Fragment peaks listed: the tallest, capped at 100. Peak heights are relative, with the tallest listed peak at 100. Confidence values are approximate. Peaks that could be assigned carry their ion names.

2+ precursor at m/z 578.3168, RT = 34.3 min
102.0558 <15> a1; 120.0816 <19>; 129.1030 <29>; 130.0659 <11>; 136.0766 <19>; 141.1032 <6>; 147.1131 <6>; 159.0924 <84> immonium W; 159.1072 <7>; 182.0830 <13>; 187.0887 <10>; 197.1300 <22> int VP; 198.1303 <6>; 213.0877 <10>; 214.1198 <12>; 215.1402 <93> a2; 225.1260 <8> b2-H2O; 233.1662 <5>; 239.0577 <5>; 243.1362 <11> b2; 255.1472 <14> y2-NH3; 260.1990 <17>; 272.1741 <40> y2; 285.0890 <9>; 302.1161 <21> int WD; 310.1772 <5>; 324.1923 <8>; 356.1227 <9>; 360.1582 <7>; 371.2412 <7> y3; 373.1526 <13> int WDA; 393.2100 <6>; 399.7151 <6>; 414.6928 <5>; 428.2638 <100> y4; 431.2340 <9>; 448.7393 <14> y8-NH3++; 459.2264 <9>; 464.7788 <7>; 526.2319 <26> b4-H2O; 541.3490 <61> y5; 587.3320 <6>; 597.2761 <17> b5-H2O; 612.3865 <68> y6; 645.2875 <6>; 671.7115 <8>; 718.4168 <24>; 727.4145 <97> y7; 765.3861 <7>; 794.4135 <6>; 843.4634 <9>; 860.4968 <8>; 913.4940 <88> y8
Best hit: ELWDAIGVPR
ID confidence: 99%
Could also be: none in contention
Molecular formula: C53H82N14O15
Backbone bonds with an ion: 7 of 9
Source protein: 3-hydroxyacyl-CoA dehydrogenase (SAMN02745219_01818, A0A1M6GSR3)
Residues: 406-415
Peptide ends: one end was not made by the enzyme
Order taken from the database: E1-L2, P9-R10

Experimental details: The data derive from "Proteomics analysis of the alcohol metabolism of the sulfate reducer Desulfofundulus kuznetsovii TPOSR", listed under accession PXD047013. The sample was sourced from Desulfofundulus sp. TPOSR. The sample: strain: TPOSR (DSM 110707); genome: GCF_011393055.1; material: cells; treatment: methanol (20 mM) as electron donor; time: mid-exponential phase. The peptides come from proteins digested with trypsin. Spectra were acquired by HCD fragmentation; the instrument was Orbitrap Exploris 480.